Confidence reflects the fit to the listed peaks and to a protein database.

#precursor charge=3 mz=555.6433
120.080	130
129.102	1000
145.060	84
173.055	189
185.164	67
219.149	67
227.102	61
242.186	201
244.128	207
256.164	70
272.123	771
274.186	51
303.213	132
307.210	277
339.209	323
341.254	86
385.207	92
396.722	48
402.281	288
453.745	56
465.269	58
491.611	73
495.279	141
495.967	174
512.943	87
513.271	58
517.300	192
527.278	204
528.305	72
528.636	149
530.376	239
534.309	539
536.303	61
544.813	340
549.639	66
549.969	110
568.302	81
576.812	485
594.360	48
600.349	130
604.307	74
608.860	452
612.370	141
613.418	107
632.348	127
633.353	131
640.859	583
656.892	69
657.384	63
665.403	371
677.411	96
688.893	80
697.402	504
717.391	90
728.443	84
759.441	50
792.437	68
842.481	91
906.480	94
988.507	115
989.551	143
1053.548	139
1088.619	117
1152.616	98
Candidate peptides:
- DGVIKVFNDM[Oxidation]KVRK: very strong
Monoisotopic mass: 1663.9080 Da; Mass error: +0.1 ppm; Explained intensity: 85%; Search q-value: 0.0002; Protein's organism: Homo sapiens; Measured neutral mass: 1663.908 Da
What each peak is:
120.080	130 = immonium F
129.102	1000 = y1-H2O
145.060	84 = a2
173.055	189 = b2
185.164	67 = unassigned
219.149	67 = unassigned
227.102	61 = unassigned
242.186	201 = internal IK
244.128	207 = a3
256.164	70 = unassigned
272.123	771 = b3
274.186	51 = unassigned
303.213	132 = y2
307.210	277 = y5-CH4SO++
339.209	323 = y5++
341.254	86 = internal VIK
385.207	92 = b4
396.722	48 = y6++
402.281	288 = y3
453.745	56 = y7++
465.269	58 = y11+++
491.611	73 = unassigned
495.279	141 = y8-CH4SO++
495.967	174 = unassigned
512.943	87 = unassigned
513.271	58 = unassigned
517.300	192 = y13+++
527.278	204 = y8++
528.305	72 = unassigned
528.636	149 = unassigned
530.376	239 = y4
534.309	539 = prec-CH4SO+++
536.303	61 = unassigned
544.813	340 = y9-CH4SO++
549.639	66 = prec-H2O+++
549.969	110 = prec-NH3+++
568.302	81 = y9-NH3++
576.812	485 = y9++
594.360	48 = b6-H2O
600.349	130 = unassigned
604.307	74 = unassigned
608.860	452 = y10-CH4SO++
612.370	141 = b6
613.418	107 = unassigned
632.348	127 = y10-NH3++
633.353	131 = unassigned
640.859	583 = y10++
656.892	69 = unassigned
657.384	63 = unassigned
665.403	371 = y11-CH4SO++
677.411	96 = y5
688.893	80 = y11-NH3++
697.402	504 = y11++
717.391	90 = unassigned
728.443	84 = y6-CH4SO
759.441	50 = b7
792.437	68 = y6
842.481	91 = y7-CH4SO
906.480	94 = y7
988.507	115 = b9
989.551	143 = y8-CH4SO
1053.548	139 = y8
1088.619	117 = y9-CH4SO
1152.616	98 = y9

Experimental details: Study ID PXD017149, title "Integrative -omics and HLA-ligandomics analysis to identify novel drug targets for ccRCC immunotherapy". The sample comes from Homo sapiens. Sample conditions: material: tumor tissue; clinical group: clear cell renal cell carcinoma; extract: HLA class II peptides (Tü39 and L243 immunoprecipitation). The samples were not digested with a protease. Which instrument and fragmentation? LTQ Orbitrap and HCD.